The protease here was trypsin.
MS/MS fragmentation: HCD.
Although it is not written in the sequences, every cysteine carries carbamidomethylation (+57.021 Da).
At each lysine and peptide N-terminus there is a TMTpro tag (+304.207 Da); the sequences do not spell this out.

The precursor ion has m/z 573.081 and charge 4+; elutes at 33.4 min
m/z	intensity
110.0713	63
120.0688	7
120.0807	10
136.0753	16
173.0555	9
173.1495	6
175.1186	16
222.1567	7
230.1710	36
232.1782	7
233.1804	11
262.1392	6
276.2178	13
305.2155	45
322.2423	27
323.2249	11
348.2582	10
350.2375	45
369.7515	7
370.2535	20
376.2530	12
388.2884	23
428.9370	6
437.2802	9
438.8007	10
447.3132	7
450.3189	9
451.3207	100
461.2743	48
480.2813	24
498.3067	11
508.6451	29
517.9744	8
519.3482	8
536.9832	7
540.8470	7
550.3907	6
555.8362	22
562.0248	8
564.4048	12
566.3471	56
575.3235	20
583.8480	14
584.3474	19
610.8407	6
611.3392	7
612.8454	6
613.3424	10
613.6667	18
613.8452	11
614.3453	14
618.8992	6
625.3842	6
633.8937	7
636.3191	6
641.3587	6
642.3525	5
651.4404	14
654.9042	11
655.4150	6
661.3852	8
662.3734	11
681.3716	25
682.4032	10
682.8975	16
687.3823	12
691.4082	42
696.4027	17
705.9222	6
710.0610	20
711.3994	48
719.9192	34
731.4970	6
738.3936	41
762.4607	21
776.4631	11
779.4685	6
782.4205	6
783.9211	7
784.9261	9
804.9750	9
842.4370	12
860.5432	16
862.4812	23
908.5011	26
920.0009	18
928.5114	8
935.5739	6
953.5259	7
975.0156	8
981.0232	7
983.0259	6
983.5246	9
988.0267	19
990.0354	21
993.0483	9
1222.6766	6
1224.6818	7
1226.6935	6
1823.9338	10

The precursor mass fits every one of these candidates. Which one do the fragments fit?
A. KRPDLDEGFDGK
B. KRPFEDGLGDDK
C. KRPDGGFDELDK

B fits best.

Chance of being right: 99%
Peaks accounted for: 120.0807 (imm F), 305.2155 (intact tag), 438.8007 (b(2)-NH3^2), 447.3132 (b(2)^2), 451.3207 (y(1)), 461.2743 (b(6)^3), 480.2813 (b(7)^3), 517.9744 (b(8)^3), 536.9832 (b(9)^3), 566.3471 (y(2)), 575.3235 (b(10)^3), 613.6667 (b(11)^3), 625.3842 (b(5)-NH3^2), 633.8937 (b(5)^2), 681.3716 (y(3)), 682.4032 (b(6)-H2O^2), 682.8975 (b(6)-NH3^2), 691.4082 (b(6)^2), 711.3994 (b(7)-NH3^2), 719.9192 (b(7)^2), 738.3936 (y(4)), 776.4631 (b(8)^2), 804.9750 (b(9)^2), 862.4812 (b(10)^2), 908.5011 (y(6)), 920.0009 (b(11)^2)